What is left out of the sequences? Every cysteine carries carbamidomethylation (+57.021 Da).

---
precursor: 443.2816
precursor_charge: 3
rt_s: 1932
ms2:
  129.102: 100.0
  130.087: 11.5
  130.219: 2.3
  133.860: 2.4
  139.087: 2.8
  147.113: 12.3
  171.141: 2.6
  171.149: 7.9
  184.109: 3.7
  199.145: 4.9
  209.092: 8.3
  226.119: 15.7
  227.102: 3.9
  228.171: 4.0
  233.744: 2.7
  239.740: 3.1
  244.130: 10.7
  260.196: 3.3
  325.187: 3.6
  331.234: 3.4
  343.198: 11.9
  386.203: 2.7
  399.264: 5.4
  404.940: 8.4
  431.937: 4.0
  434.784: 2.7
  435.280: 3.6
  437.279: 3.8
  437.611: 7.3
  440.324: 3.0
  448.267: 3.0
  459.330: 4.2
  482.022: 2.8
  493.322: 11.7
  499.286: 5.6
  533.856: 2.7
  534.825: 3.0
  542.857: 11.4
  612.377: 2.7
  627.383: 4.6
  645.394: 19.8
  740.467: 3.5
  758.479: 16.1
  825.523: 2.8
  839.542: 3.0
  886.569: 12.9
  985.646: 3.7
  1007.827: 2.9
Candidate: DKVVKLGEKAIK 99%
Modified residues: none | Precursor error: -0.4 ppm | Share of listed intensity explained: 84% | Measured neutral mass: 1326.823 Da
Fragment assignments: 147.113: y1, 260.196: y2, 331.234: y3, 459.330: y4, 645.394: y6, 758.479: y7, 886.569: y8, 985.646: y9, 493.322: y9(2+), 542.857: y10(2+), 404.940: y11(3+), 244.130: b2, 343.198: b3, 740.467: b7, 534.825: b10(2+), 129.102: y1-H2O, 130.087: y1-NH3, 627.383: y6-H2O, 434.784: y8-H2O(2+), 435.280: y8-NH3(2+), 533.856: y10-H2O(2+), 226.119: b2-H2O, 227.102: b2-NH3, 325.187: b3-H2O, 437.279: precursor-H2O(3+), 437.611: precursor-NH3(3+), 171.149: internal-VV-CO, 199.145: internal-VV, 228.171: internal-KV, 386.203: internal-GEKA, 440.324: internal-VVKL

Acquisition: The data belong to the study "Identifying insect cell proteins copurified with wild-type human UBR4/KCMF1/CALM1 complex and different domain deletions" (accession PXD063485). organism=Trichoplusia ni. Sample conditions: strain: High Five cells; material: purified recombinant human UBR4/KCMF1/CALM1 complex with copurified insect proteins; extract: HisTrap affinity and size-exclusion purification. Proteins were subjected to digestion with Asp-N. Fragmentation by HCD; spectra measured on Orbitrap Exploris 480.